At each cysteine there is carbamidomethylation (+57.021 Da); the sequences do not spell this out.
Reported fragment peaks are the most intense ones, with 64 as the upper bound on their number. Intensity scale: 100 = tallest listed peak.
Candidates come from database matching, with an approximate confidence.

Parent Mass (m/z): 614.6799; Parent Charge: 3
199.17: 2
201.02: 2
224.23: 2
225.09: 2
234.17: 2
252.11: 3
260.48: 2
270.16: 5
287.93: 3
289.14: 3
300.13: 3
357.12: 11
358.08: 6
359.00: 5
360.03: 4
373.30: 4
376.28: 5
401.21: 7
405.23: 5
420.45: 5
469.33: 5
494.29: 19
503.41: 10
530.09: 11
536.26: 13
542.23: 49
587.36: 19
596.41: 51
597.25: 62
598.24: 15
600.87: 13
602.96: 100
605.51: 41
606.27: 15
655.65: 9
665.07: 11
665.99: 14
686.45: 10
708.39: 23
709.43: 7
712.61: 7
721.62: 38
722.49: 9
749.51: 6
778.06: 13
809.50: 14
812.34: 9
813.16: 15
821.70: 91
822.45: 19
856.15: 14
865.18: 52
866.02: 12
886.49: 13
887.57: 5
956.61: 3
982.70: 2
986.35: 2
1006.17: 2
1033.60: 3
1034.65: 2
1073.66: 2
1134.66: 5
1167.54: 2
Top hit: ISSLLEKDFTTLFLSK
Match confidence: 99%
Competing matches: none found
Elemental formula: C86H140N18O26
Bond coverage: 11 of 15
Residues the ladder does not order: E6-K7, T11-L12, F13-L14, S15-K16
Assigned peaks: 821.70 [y(14)^2] | 865.18 [y(15)^2] | 721.62 [y(12)^2] | 708.39 [y(6)] | 494.29 [y(4)] | 856.15 [y(15)-H2O^2] | 809.50 [y(7)] | 665.99 [b(12)-H2O^2] | 886.49 [b(8)] | 778.06 [y(13)^2] | 536.26 [y(9)^2] | 665.07 [y(11)^2] | 709.43 [y(6) iso1] | 401.21 [b(4)] | 405.23 [y(7)^2] | 887.57 [b(8) iso1] | 270.16 [b(3)-H2O] | 1134.66 [b(10)] | 373.30 [a(4)] | 1033.60 [b(9)] | 956.61 [y(8)] | 201.02 [b(2)] | 234.17 [y(2)] | 1034.65 [b(9) iso1]

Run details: Species: Arabidopsis thaliana. The digest was prepared with trypsin. Recorded on LTQ Orbitrap Velos. MS2 resolution: low (0.5 m/z tolerance).